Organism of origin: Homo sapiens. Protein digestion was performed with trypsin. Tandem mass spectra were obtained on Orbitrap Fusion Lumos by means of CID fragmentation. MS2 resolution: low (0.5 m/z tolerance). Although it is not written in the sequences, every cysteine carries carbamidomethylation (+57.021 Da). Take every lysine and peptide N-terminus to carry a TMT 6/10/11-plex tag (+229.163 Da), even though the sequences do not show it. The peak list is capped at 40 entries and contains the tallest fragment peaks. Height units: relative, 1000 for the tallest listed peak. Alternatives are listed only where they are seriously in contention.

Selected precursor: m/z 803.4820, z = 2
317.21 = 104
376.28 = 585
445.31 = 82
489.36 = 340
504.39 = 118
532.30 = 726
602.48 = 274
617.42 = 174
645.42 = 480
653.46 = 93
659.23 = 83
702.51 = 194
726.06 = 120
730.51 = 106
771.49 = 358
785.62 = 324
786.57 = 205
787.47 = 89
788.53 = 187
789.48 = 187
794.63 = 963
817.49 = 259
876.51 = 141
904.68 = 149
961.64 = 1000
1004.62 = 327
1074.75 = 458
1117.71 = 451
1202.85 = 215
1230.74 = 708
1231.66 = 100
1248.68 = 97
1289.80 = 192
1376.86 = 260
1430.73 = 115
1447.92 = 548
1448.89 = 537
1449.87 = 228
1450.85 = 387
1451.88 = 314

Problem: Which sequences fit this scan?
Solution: SSQIGSSQLLK - 99%

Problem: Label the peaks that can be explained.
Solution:
m/z 961.64: y7
m/z 794.63: prec-18(2+)
m/z 532.30: b3
m/z 1230.74: b10
m/z 376.28: y1 or a2
m/z 645.42: b4
m/z 1074.75: y8
m/z 1117.71: b9
m/z 771.49: b6-18
m/z 489.36: y2
m/z 1004.62: b8
m/z 602.48: y3
m/z 817.49: y5
m/z 1202.85: y9
m/z 702.51: b5
m/z 1289.80: y10
m/z 789.48: b6
m/z 617.42: a4
m/z 904.68: y6
m/z 876.51: b7
m/z 504.39: a3
m/z 730.51: y4
m/z 317.21: b1
m/z 1231.66: b10 isotope

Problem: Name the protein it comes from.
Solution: KAT8 regulatory NSL complex subunit 3 (KANSL3, Q9P2N6), residues 554 to 564.

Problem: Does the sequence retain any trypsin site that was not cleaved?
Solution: Missed sites: 0.